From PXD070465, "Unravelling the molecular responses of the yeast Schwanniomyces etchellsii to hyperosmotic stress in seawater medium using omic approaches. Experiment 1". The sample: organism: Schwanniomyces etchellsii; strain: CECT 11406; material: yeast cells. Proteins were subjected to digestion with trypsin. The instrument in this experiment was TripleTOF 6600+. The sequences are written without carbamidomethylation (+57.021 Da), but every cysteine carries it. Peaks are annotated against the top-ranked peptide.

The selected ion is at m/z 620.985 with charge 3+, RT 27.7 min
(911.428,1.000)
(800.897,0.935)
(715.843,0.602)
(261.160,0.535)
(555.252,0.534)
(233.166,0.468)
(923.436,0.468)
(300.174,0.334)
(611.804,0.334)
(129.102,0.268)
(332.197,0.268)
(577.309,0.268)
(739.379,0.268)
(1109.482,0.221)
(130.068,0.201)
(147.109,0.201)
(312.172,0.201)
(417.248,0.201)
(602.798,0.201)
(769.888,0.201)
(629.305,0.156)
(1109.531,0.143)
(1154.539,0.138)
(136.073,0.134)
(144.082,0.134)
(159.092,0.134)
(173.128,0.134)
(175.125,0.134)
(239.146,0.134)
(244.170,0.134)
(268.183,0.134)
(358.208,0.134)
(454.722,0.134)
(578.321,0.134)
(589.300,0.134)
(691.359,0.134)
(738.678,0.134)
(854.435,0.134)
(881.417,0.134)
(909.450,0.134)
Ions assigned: 715.843 y13^2+; 261.160 b2 +IF; 332.197 b3 +A; 800.897 b15^2+; 129.102 y1-H2O; 233.166 a2; 159.092 W immonium
Candidate sequences:
#1 IFAVSDNGLFHAAAWNK, 0.90
Formula: C87H125N23O23; Calculated mass: 1859.9319 Da; Backbone bonds with an ion: 4 of 16; Neutral mass: 1859.933 Da